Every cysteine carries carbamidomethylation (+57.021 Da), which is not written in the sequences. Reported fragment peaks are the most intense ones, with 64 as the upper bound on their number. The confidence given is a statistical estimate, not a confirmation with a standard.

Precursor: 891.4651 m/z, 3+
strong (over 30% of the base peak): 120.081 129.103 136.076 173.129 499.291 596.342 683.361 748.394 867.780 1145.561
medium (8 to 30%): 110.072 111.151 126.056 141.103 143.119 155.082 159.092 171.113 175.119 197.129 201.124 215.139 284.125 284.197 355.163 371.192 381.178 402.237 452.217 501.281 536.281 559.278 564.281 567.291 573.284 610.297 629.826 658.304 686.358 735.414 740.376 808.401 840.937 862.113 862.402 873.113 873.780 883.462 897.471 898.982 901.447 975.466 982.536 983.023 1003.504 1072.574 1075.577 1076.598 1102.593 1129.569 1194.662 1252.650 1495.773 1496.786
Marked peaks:
402.237	y4
499.291	y5
596.342	y6
1495.773	y14
748.394	y14 2+
840.937	y16 2+
897.471	y17 2+
982.536	y19 2+
1075.577	y20 2+
1252.650	y24 2+
452.217	b5
129.103	y1-H2O
201.124	y2-NH3
1102.593	y21-NH3 2+
141.103	a2
284.125	int(PGE)
284.197	int(GIL)
355.163	int(PGEA)
381.178	int(PPGE)
110.072	immonium H
159.092	immonium W
1496.786	y14 isotope
Proposed peptide: APPGEAWGILGQPPNRPNHSPPPSAK - fairly high
Modifications: none; Intensity explained: 42%; Source protein: Neurexophilin-3 (NXPH3, O95157); Protein positions: 70-95; Taxon: Homo sapiens; Neutral mass: 2671.373 Da

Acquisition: Organism(s): Homo sapiens. Precursor fragmentation: HCD.